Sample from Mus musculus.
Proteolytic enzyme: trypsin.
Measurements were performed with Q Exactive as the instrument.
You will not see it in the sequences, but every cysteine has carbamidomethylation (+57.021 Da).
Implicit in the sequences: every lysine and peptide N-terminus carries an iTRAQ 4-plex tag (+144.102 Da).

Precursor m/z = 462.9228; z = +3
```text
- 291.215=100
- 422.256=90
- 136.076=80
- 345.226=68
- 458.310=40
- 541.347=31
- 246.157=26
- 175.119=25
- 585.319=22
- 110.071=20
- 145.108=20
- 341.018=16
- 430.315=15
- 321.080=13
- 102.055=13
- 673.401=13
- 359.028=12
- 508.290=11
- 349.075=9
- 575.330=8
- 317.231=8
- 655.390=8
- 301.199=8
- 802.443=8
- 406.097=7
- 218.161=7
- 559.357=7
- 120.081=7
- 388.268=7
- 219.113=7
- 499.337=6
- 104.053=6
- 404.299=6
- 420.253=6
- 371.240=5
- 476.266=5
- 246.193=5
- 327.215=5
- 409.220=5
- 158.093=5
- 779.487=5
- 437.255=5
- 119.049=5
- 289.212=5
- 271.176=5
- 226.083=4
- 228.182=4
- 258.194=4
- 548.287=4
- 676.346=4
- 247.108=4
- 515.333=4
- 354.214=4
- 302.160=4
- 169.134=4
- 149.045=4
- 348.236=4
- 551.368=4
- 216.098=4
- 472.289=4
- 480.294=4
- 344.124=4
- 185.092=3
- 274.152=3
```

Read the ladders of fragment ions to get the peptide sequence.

The 3+ precursor ion, m/z 462.9228, has neutral mass 1385.747 Da.

Start at 19.018 (water plus a proton) and follow the y series from the C-terminus:
y1 291.215: +272.197 = K(+144.10)
y2 422.256: +131.041 = M
y3 585.319: +163.063 = Y
From the final y ion to the full peptide (MH+): 801.43 = a gap (residues unknown)

From the N-terminus, the b series, with one proton (1.007) as its origin:
b1 246.157: +245.150 = T with the terminal +144.10
b2 345.226: +99.069 = V
b3 458.310: +113.084 = L/I
b4 559.357: +101.047 = T
b5 673.401: +114.044 = N
b6 802.443: +129.042 = E
The whole peptide (MH+ - H2O) lies 566.30 above the last b ion, matching a gap (residues unknown)

The peptide comes out as TVITNEYMK, calculated mass 1385.747 Da. The ladders do not distinguish L from I.

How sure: 0.99
Peak identities:
imm(E): 102.06
imm(M): 104.05
imm(Y): 136.08
intact tag: 145.11
internal-TN: 216.10
a1: 218.16
b1: 246.16
y1: 291.22
a2: 317.23
b2-H2O: 327.22
b2: 345.23
y2: 422.26
a3: 430.32
b3: 458.31
b4-H2O: 541.35
b4: 559.36
y3: 585.32
b5-H2O: 655.39
b5: 673.40
b6: 802.44